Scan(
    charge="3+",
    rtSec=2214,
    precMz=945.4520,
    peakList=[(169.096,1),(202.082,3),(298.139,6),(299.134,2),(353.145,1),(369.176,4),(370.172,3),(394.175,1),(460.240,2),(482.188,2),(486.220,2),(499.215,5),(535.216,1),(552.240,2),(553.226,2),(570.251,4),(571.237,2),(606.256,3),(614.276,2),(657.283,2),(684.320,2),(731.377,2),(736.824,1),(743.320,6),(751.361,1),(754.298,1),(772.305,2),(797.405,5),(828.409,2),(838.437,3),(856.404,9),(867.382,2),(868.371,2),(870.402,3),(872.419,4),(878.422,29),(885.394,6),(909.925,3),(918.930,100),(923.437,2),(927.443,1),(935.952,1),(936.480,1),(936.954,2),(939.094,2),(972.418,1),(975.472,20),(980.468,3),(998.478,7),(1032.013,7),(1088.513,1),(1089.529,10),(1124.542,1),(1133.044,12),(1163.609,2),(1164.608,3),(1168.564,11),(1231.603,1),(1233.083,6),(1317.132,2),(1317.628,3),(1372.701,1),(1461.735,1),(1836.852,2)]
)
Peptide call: SNPAEASDLLPPVAGGGDTITHQPDSC[Carbamidomethyl]K
Confidence: 0.98
Molecular formula: C118H188N34O45S | Precursor mass error: +5.4 ppm | Matched intensity: 81% | Bond coverage: 14 of 27 | Precursor neutral mass: 2833.334 Da
Assignments:
394.175 y3 +SC[Carbamidomethyl]K
606.256 y5 +PD
972.418 y8 +THQ
736.824 y14²⁺
870.402 y17²⁺ +PVA
1836.852 y18 +P
918.930 y18²⁺
975.472 y19²⁺ +L
1032.013 y20²⁺ +L
1089.529 y21²⁺ +D
1133.044 y22²⁺ +S
1168.564 y23²⁺ +A
1233.083 y24²⁺ +E
1317.132 y26²⁺ +PA
878.422 y26³⁺
202.082 b2 +SN
299.134 b3 +P
370.172 b4 +A
499.215 b5 +E
570.251 b6 +A
657.283 b7 +S
772.305 b8 +D
885.394 b9 +L
998.478 b10 +L
909.925 y18-H2O²⁺
353.145 b4-NH3
482.188 b5-NH3
552.240 b6-H2O
553.226 b6-NH3
754.298 b8-H2O
867.382 b9-H2O
868.371 b9-NH3
980.468 b10-H2O
169.096 PA internal
298.139 PAE internal
369.176 PAEA internal
571.237 PAEASD internal
1317.628 y26²⁺ iso1

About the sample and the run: Sample conditions: run type: standard. Fragmentation | HCD. These are synthetic peptides, not a digest.